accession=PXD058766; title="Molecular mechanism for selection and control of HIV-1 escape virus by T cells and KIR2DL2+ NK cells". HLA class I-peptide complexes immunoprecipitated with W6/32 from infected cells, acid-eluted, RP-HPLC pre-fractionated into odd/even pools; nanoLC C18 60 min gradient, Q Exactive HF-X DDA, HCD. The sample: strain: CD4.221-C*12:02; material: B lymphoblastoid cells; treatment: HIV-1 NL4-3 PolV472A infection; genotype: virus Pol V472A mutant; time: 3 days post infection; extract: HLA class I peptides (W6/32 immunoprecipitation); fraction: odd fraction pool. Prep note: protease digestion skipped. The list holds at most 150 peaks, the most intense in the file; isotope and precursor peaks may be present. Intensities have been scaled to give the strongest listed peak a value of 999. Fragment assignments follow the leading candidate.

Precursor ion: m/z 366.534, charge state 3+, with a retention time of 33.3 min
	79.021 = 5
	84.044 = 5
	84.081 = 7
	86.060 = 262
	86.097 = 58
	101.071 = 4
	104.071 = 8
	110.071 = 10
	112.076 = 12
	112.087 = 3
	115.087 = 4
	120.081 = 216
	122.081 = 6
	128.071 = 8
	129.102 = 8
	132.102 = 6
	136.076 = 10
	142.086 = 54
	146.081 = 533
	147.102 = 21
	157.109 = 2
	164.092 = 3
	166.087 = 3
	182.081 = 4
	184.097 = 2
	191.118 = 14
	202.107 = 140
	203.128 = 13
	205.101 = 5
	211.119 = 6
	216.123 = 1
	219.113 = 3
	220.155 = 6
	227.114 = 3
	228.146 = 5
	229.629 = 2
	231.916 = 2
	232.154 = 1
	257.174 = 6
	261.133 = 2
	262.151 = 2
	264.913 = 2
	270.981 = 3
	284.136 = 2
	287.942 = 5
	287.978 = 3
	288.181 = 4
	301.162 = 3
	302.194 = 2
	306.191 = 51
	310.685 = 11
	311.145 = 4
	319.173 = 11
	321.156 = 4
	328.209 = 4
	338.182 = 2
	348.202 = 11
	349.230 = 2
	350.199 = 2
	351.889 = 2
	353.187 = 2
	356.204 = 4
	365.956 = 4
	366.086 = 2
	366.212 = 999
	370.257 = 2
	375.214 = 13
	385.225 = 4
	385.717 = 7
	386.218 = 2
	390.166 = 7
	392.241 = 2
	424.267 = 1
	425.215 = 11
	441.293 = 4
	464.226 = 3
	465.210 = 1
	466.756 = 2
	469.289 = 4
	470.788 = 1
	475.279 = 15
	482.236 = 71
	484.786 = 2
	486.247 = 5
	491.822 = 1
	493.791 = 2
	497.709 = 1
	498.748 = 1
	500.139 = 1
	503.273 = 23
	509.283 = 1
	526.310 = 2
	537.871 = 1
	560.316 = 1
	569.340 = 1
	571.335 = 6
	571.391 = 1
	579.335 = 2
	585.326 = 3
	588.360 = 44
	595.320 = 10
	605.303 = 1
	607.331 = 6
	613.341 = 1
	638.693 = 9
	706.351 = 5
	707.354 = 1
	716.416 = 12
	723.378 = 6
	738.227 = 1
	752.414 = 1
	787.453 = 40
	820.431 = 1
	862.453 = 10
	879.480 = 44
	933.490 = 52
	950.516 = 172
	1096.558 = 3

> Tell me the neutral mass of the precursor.
1096.580 Da; that is (m/z − 1.00728) times 3.

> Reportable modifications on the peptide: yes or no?
Nope.

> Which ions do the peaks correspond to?
y(1) +Y 182.081; y(2) +R 338.182; y(3) +S 425.215; y(4) +G 482.236; y(5) +L 595.320; y(6) +Q 723.378; y(7) +R 879.480; y(8) +A 950.516; b(2) +FA 219.113; b(3) +R 375.214; b(4) +Q 503.273; y(2)-NH3 321.156; y(4)-H2O 464.226; y(4)-NH3 465.210; y(6)-NH3 706.351; y(6)-H2O²⁺ 353.187; y(7)-NH3 862.453; y(8)-NH3 933.490; y(8)-H2O²⁺ 466.756; b(4)-NH3 486.247; a(2) 191.118; a(4) 475.279; int. GSR 301.162; int. ARQ 356.204; int. ARQL 469.289; immonium Q-NH3 84.044; immonium L/I 86.097; immonium Q 101.071; immonium R-NH3 112.087; immonium F 120.081; immonium Y 136.076; y(6)-NH3 13C 707.354

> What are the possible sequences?
FARQLGSRY (99%)

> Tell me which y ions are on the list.
y1, y2, y3, y4, y5, y6, y7 and y8.

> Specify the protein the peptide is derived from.
Vacuolar protein sorting-associated protein 51 homolog (VPS51, Q9UID3, Homo sapiens), residues 340 to 348.